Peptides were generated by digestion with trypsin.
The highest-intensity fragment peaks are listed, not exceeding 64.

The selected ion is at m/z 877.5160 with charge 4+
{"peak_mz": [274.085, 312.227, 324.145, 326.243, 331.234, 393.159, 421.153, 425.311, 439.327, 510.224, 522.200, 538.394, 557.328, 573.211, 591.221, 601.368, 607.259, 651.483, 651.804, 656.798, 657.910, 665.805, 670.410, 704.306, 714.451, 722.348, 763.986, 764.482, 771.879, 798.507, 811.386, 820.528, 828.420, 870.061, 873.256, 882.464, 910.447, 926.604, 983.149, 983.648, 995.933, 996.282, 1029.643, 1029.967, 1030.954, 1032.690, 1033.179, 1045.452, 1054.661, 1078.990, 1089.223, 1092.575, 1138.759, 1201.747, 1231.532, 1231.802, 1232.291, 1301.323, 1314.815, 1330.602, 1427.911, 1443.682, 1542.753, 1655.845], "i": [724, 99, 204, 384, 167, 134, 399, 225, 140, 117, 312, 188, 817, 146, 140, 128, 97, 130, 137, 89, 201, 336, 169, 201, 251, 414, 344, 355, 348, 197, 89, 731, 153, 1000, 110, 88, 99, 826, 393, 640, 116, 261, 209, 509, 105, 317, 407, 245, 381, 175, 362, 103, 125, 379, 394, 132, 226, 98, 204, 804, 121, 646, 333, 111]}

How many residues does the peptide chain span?
Residue count: 31.

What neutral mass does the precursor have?
3506.035 Da, the result of (m/z minus 1.00728) times 4.

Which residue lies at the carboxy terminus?
Residue: lysine (K).

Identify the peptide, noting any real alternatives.
[Acetyl]-MGGFTSVWHWVIVLLVIVLLFGAKKIPELAK - 99%

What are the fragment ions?
870.061 [y16^2+], 926.604 [y8], 557.328 [y5], 1330.602 [b11], 820.528 [y15^2+], 1443.682 [b12], 983.648 [y18^2+ isotope], 722.348 [b12^2+], 1231.532 [b10], 983.149 [y18^2+], 326.243 [internal-IVL], 1054.661 [y10], 1089.223 [y20^2+], 764.482 [y14^2+ isotope], 771.879 [b13^2+], 763.986 [y14^2+], 665.805 [b11^2+], 1542.753 [b13], 1032.690 [y19^2+], 714.451 [y13^2+], 1045.452 [b9], 425.311 [internal-VIVL], 324.145 [internal-WH], 1314.815 [y12], 657.910 [y12^2+], 704.306 [b7-H2O], 798.507 [y7], 670.410 [y6], 331.234 [y3], 828.420 [b14^2+], 439.327 [internal-IVLL], 1231.802 [y22^2+], 601.368 [y11^2+], 1138.759 [y21^2+], 1427.911 [y13], 510.224 [internal-WHW], 1655.845 [b14], 873.256 [precursor-NH3^4+], 312.227 [internal-VIV], 607.259 [b10-H2O^2+], 656.798 [b11-H2O^2+]

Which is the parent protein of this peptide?
Sec-independent protein translocase protein TatA (tatA, A0A1Q9JBH0, Helicobacter pylori), residues 1 to 31.

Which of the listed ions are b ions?
b9, b10, b11, b12, b13 and b14.